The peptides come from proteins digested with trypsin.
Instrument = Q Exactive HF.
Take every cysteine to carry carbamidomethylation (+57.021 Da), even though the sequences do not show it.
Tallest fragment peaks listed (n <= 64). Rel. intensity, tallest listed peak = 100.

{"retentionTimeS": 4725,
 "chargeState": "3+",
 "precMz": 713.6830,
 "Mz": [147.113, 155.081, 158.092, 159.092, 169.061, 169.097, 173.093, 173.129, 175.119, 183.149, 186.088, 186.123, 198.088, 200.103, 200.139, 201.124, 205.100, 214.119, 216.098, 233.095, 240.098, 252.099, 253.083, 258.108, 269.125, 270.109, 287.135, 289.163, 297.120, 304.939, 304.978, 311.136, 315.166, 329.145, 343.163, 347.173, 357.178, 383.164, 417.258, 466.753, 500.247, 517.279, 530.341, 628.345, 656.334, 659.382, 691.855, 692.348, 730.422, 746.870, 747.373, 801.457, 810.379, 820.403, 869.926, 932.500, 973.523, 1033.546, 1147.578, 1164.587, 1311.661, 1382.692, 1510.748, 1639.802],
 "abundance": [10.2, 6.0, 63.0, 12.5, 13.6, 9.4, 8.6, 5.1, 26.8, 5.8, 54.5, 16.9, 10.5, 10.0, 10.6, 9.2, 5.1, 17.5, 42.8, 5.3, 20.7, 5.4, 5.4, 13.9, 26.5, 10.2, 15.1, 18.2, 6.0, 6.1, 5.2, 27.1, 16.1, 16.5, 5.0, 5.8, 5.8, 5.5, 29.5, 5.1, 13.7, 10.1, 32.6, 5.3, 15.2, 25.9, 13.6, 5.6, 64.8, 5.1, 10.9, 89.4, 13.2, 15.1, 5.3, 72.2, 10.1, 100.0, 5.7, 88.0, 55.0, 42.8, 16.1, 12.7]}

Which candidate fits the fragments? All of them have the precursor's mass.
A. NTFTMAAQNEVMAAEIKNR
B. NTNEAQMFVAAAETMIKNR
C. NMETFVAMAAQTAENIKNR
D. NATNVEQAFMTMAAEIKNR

Candidate D. Matched ions (b and y): 10 for A, 7 for B, 4 for C and 22 for D.

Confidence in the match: 99%
What each peak is:
175.12,y1
289.16,y2
417.26,y3
530.34,y4
659.38,y5
730.42,y6
801.46,y7
932.50,y8
466.75,y8²⁺
1033.55,y9
517.28,y9²⁺
1164.59,y10
1311.66,y11
656.33,y11²⁺
1382.69,y12
691.86,y12²⁺
1510.75,y13
1639.80,y14
820.40,y14²⁺
186.09,b2
287.14,b3
500.25,b5
746.87,y13-H2O²⁺
747.37,y13-NH3²⁺
169.06,b2-NH3
269.13,b3-H2O
270.11,b3-NH3
383.16,b4-H2O
810.38,b8-H2O
158.09,a2
155.08,int. AT-H2O
173.09,int. AT
186.12,int. NV-CO
198.09,int. TN-H2O
200.10,int. QA
205.10,int. MT-CO
214.12,int. NV
216.10,int. TN
233.10,int. MT
240.10,int. EQ-H2O
258.11,int. EQ
311.14,int. EQA-H2O
315.17,int. TNV
329.15,int. EQA
343.16,int. NVE
347.17,int. QAF
357.18,int. VEQ